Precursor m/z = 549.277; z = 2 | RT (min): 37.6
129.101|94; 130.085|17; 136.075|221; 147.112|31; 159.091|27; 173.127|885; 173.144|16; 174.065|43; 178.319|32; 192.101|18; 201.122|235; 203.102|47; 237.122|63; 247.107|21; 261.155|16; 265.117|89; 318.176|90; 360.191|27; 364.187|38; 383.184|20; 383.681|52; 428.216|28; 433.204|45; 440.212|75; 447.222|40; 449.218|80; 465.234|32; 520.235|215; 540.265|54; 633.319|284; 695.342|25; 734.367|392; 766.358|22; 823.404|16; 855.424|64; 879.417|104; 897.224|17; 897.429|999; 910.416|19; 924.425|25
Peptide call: SIYTLSDGNK [99%]
PTMs: none | Intensity explained: 89% | Organism: Rhodotorula toruloides | Measured neutral mass: 1096.539 Da | Specificity: one end was not made by the enzyme | Order not fixed by the main ion series: S1-I2
Annotated peaks:
147.112,y1
261.155,y2
318.176,y3
433.204,y4
520.235,y5
633.319,y6
734.367,y7
897.429,y8
449.218,y8²⁺
201.122,b2
364.187,b3
465.234,b4
129.101,y1-H2O
130.085,y1-NH3
879.417,y8-H2O
440.212,y8-H2O²⁺
447.222,b4-H2O
173.127,a2
540.265,prec-H2O²⁺
237.122,int(YT-CO)
247.107,int(YT-H2O)
265.117,int(YT)
136.075,imm Y

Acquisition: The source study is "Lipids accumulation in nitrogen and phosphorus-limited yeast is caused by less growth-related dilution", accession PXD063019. Species listed for the study: Yarrowia lipolytica and Rhodotorula toruloides. Sample details: strain: IFO0880; material: cells; method: label-free data-dependent acquisition, Orbitrap Fusion Lumos. Digestion enzyme: trypsin. Tandem mass spectra were obtained by HCD.